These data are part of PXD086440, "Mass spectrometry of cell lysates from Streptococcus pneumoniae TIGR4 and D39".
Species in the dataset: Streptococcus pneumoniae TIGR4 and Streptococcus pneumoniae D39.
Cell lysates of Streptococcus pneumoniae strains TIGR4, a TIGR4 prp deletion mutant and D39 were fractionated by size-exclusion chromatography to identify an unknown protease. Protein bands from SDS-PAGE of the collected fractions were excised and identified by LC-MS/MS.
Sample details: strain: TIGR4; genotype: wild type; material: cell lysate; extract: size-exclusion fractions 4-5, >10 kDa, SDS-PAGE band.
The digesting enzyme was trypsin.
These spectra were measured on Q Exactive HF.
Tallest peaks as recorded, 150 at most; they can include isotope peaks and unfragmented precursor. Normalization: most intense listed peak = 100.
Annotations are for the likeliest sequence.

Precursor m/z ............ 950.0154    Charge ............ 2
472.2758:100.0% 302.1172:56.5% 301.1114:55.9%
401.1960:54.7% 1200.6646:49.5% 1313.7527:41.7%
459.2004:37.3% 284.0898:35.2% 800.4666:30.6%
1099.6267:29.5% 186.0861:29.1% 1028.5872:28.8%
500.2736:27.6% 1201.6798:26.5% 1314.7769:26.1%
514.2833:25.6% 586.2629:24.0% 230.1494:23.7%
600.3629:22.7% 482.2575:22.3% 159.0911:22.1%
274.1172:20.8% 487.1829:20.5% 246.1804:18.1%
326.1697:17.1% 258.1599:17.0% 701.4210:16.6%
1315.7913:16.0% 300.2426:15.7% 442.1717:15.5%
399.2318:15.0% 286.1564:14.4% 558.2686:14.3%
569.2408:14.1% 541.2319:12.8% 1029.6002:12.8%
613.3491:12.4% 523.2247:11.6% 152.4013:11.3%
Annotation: 159.09 -> imm W | 186.09 -> b2 | 230.15 -> int(TK) | 246.18 -> y2 | 284.09 -> b3-NH3 | 301.11 -> b3 | 326.17 -> int(PEV) | 472.28 -> y4 | 487.18 -> b4 | 569.24 -> b5-NH3 | 586.26 -> b5 | 600.36 -> y5 | 701.42 -> y6 | 800.47 -> y7 | 1028.59 -> y9 | 1099.63 -> y10 | 1200.66 -> y11 | 1313.75 -> y12
Peptide matches: {"GQDWVITAEVVTKPEVK": "99%"}
Mods: none | Intensity explained: 55% | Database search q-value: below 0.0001 | Protein: Trigger factor (tig, Q04M73) | Location: 101-117 | Residues the ladder does not order: G1-Q2, E9-V10, P14-E15, V16-K17